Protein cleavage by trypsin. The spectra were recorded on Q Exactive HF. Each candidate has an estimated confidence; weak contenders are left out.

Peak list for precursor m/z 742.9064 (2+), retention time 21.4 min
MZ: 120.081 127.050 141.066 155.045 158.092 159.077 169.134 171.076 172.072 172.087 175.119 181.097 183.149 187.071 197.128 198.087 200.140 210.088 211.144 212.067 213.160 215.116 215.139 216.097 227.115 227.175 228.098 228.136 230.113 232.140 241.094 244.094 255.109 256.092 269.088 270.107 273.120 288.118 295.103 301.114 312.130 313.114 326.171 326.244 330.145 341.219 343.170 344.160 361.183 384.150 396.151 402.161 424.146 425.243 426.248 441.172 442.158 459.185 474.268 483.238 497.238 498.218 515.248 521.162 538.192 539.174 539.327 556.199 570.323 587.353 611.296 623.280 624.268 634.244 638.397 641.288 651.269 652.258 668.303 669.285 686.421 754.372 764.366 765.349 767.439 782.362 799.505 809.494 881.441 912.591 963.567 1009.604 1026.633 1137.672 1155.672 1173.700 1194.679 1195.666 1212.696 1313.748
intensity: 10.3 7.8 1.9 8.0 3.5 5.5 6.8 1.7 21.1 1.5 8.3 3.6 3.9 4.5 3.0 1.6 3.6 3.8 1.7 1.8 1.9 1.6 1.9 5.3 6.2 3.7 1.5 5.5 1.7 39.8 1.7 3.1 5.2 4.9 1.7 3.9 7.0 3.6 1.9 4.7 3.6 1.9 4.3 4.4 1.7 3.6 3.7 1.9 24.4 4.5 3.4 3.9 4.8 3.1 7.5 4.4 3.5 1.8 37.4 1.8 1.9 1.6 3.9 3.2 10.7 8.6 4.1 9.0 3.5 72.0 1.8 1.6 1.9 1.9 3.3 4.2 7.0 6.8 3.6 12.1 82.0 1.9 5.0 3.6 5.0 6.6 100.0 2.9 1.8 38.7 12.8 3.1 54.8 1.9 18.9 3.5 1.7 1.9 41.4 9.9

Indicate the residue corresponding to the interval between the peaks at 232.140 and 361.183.
Subtraction gives 129.043, which matches the residue mass of glutamate (E) (129.043).

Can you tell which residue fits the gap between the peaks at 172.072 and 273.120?
They sit 101.048 apart, and that matches threonine (T) (residue mass 101.048).

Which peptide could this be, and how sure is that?
GNTGENLLVLLEGR 0.99

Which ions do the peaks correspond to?
141.066 [TG-H2O internal], 155.045 [b2-NH3], 158.092 [y1-NH3], 159.077 [TG internal], 172.072 [b2], 175.119 [y1], 187.071 [GE internal], 198.087 [NT-H2O internal], 200.140 [NL-CO internal], 213.160 [LV internal], 215.116 [y2-NH3], 216.097 [NT internal], 227.175 [LL internal], 228.136 [NL internal], 232.140 [y2], 244.094 [EN internal], 255.109 [b3-H2O], 256.092 [b3-NH3], 270.107 [TGE-H2O internal], 273.120 [b3], 288.118 [TGE internal], 301.114 [GEN internal], 312.130 [b4-H2O], 313.114 [b4-NH3], 326.244 [LLV internal], 330.145 [b4], 341.219 [NLL internal], 343.170 [y3-H2O], 344.160 [y3-NH3], 361.183 [y3], 402.161 [NTGE internal], 441.172 [b5-H2O], 442.158 [b5-NH3], 459.185 [b5], 474.268 [y4], 556.199 [b6-NH3], 570.323 [y5-NH3], 587.353 [y5], 668.303 [b7-H2O], 669.285 [b7-NH3], 686.421 [y6], 782.362 [b8-NH3], 799.505 [y7], 881.441 [b9-NH3], 912.591 [y8], 1009.604 [y9-NH3], 1026.633 [y9], 1137.672 [y10-H2O], 1155.672 [y10], 1194.679 [y11-H2O], 1195.666 [y11-NH3], 1212.696 [y11], 1313.748 [y12]

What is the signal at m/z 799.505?
That's y7 at m/z 799.505, in other words the last 7 residues (LVLLEGR), charge 1+.

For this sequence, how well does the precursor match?
Taking 742.9070 as the calculated m/z, the error equals -0.8 ppm.